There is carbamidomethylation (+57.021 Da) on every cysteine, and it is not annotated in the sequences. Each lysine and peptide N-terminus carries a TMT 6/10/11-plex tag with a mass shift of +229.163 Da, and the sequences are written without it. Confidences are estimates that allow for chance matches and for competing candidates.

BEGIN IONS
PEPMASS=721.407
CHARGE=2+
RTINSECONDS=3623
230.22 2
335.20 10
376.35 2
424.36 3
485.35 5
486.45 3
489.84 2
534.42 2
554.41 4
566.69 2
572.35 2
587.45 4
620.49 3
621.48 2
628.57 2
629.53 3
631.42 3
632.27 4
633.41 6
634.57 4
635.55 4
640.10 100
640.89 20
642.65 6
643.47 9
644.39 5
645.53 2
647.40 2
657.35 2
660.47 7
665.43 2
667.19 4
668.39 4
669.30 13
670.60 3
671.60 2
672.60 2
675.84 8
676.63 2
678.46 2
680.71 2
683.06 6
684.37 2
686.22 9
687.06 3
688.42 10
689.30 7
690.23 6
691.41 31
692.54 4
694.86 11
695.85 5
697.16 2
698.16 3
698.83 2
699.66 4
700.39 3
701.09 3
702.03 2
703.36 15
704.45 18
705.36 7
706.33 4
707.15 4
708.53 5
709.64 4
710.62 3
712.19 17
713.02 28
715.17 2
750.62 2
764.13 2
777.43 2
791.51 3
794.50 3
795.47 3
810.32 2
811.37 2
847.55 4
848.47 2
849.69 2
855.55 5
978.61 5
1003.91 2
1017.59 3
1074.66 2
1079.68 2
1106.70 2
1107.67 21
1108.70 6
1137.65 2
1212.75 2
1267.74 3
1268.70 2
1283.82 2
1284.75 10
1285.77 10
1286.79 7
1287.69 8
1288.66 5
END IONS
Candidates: {"KFLMECR": "90%"}
Modifications: only the fixed ones | Formula: C58[13C]8H110N14[15N]2O15S2 | Calculated mass: 1440.7987 Da | Matched intensity: 18% | Bond coverage: 5 of 6 | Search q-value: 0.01 | Protein: Eukaryotic translation initiation factor 4E-binding protein 1 (EIF4EBP1, Q13541) | Location: 57-63 | Organism: Homo sapiens | Residues the ladder does not order: F2-L3
Peak annotations: 335.20 y2 +CR | 587.45 b1 +K | 847.55 b3 +FL | 978.61 b4 +M | 1107.67 b5 +E | 1267.74 b6 +C | 691.41 y5-NH3 | 712.19 precursor-H2O^2 | 692.54 y5-NH3 M+1 | 848.47 b3 M+1 | 1108.70 b5 M+1 | 1268.70 b6 M+1

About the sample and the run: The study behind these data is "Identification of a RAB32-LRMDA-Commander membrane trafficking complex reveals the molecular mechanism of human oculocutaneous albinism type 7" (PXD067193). The sample is from Homo sapiens. Sample conditions: material: GFP-trap pulldown from cultured cells; treatment: GFP-trap pull-down; method: TMT 10plex, high-pH fractionated, SPS-MS3, Proteome Discoverer result file. Enzymatic digestion was performed using trypsin. For these spectra the fragmentation method was CID. Fragment tolerance: 0.5 m/z.